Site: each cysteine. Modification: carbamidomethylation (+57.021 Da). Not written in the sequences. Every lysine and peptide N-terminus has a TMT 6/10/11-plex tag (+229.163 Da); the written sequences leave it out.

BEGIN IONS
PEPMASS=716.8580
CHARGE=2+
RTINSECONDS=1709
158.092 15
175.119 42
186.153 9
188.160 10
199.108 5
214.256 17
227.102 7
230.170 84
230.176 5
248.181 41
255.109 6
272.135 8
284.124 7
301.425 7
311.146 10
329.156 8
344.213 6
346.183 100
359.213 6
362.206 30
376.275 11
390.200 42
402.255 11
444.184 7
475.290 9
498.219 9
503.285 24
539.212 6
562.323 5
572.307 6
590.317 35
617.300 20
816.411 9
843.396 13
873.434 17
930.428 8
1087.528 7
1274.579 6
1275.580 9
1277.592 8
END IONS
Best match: CLSPEGVN(+0.98)GNR (confidence 99%)
Elemental formula: C55[13C]4H98N17[15N]O21S | Calculated mass: 1431.6979 Da | Cleavages seen: 7 of 10 | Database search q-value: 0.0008 | From protein: Serine/threonine-protein kinase DCLK2 (Dclk2, Q6PGN3) | Precursor neutral mass: 1431.701 Da | Order not shown by the fragments: P4-E5, V7-N8, G9-N10
Explained peaks: y1-NH3 158.092 | y1 175.119 | int(PE-CO) 199.108 | int(PE) 227.102 | intact tag 230.170 | y2-NH3 272.135 | int(PEG) 284.124 | y3-NH3 329.156 | y3 346.183 | a1 362.206 | b1 390.200 | y4-NH3 444.184 | a2 475.290 | int(PEGVN(+0.98)) 498.219 | b2 503.285 | a3 562.323 | b3-H2O 572.307 | b3 590.317 | y6 617.300 | b5 816.411 | y8 843.396 | b6 873.434 | y9 930.428 | b8 1087.528

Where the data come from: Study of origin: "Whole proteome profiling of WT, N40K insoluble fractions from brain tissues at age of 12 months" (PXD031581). The sample originates from Mus musculus. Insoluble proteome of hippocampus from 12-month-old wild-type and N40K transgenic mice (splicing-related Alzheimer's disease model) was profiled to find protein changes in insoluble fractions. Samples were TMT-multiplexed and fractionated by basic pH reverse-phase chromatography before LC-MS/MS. Conditions of this sample: run type: fraction series; material: hippocampus; time: 12 months of age; extract: RIPA-insoluble fraction (8 M urea, 2% SDS); tmt mix: wild type and N40K transgenic; fraction: 30. Digestion of the proteins employed trypsin. Instrument: Q Exactive HF; fragmentation: HCD.